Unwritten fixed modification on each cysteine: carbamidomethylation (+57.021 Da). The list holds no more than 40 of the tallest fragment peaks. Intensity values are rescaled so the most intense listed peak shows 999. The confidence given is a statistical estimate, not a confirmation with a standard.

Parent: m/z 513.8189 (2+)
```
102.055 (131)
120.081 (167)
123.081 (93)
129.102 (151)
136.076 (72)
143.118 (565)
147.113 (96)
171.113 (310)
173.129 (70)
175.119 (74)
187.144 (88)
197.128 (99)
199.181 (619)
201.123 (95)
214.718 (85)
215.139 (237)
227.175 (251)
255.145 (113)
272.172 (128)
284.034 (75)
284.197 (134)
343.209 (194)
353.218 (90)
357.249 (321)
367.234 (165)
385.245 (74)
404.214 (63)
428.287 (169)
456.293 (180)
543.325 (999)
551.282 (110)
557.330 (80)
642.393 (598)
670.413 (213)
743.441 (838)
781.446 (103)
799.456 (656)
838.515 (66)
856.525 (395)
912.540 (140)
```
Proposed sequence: GILTVSLAPR
Confidence: 99%
Mods: none
Theoretical neutral mass: 1025.6233 Da
Precursor error: -0.1 ppm
Explained intensity: 73%
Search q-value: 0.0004
Measured neutral mass: 1025.623 Da
Marked peaks:
```
102.055 (131) [n/a]
120.081 (167) [n/a]
123.081 (93) [n/a]
129.102 (151) [n/a]
136.076 (72) [n/a]
143.118 (565) [a(2)]
147.113 (96) [n/a]
171.113 (310) [b(2)]
173.129 (70) [internal TV-CO]
175.119 (74) [y(1)]
187.144 (88) [internal LT-CO]
197.128 (99) [internal LT-H2O]
199.181 (619) [internal IL-CO]
201.123 (95) [internal TV]
214.718 (85) [n/a]
215.139 (237) [internal LT]
227.175 (251) [internal IL]
255.145 (113) [y(2)-NH3]
272.172 (128) [y(2)]
284.034 (75) [n/a]
284.197 (134) [b(3)]
343.209 (194) [y(3)]
353.218 (90) [n/a]
357.249 (321) [a(4)]
367.234 (165) [b(4)-H2O]
385.245 (74) [b(4)]
404.214 (63) [n/a]
428.287 (169) [n/a]
456.293 (180) [y(4)]
543.325 (999) [y(5)]
551.282 (110) [n/a]
557.330 (80) [n/a]
642.393 (598) [y(6)]
670.413 (213) [n/a]
743.441 (838) [y(7)]
781.446 (103) [n/a]
799.456 (656) [n/a]
838.515 (66) [y(8)-H2O]
856.525 (395) [y(8)]
912.540 (140) [n/a]
```

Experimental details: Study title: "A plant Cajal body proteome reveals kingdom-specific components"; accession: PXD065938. The sample comes from Nicotiana benthamiana. Experimental condition: material: leaf; extract: streptavidin-enriched biotinylated proteins; treatment: biotin labelling; method: Q Exactive HF, top7; pooled peak list. The proteins were cleaved with trypsin. Note that fragments of known charge are reported as if singly charged.